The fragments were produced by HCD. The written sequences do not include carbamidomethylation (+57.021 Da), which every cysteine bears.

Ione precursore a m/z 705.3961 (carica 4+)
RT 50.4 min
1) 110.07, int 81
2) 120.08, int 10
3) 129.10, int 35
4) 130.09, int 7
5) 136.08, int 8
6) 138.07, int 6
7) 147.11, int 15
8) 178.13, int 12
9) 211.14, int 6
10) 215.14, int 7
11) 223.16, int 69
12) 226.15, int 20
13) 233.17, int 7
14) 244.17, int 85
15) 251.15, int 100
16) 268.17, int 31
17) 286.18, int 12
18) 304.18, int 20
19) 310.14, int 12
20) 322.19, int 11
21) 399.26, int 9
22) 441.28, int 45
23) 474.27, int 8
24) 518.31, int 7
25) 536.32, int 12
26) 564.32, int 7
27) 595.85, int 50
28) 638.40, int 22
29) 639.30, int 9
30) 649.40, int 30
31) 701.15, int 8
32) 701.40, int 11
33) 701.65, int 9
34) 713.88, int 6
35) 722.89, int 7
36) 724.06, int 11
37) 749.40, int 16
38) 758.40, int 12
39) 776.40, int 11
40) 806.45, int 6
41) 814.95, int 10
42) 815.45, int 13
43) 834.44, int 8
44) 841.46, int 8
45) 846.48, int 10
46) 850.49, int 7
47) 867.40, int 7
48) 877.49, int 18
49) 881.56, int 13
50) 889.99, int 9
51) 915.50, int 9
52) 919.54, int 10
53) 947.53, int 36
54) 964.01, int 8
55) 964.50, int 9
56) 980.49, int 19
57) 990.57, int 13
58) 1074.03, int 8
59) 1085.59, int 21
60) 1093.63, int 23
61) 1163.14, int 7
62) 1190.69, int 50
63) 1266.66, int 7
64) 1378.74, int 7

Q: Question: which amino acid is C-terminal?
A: It is lysine (K).

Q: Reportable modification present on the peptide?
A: Negative.

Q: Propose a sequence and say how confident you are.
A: HLATLLPMLHTESALPPDGRPTLLPK, 0.99

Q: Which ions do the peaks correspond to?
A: y1 (147.11); y2 (244.17); y8 (881.56); y8^2 (441.28); y10 (1093.63); y11 (1190.69); y11^2 (595.85); y16^2 (846.48); y20^2 (1085.59); y20^3 (724.06); b2 (251.15); b3 (322.19); b5 (536.32); b6 (649.40); b8 (877.49); b9 (990.57); b10^2 (564.32); b13^2 (722.89); b14^2 (758.40); b15^2 (814.95); y1-H2O (129.10); y1-NH3 (130.09); y2-H2O (226.15); b3-H2O (304.18); b5-H2O (518.31); b13-H2O^2 (713.88); b14-H2O^2 (749.40); a2 (223.16); precursor-NH3^4 (701.15); int(LP) (211.14); int(TL) (215.14); int(LAT-H2O) (268.17); int(LAT) (286.18); int(PPD) (310.14); int(LATL) (399.26); imm. H (110.07); precursor-NH3^4 iso1 (701.40); precursor-NH3^4 iso2 (701.65); b15^2 iso1 (815.45)

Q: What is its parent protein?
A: Ectonucleotide pyrophosphatase/phosphodiesterase family member 7 (ENPP7, Q6UWV6), residues 405 to 430.

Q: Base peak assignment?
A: The signal at m/z 251.15 is annotated b2: the first 2 residues (HL), charge 1+.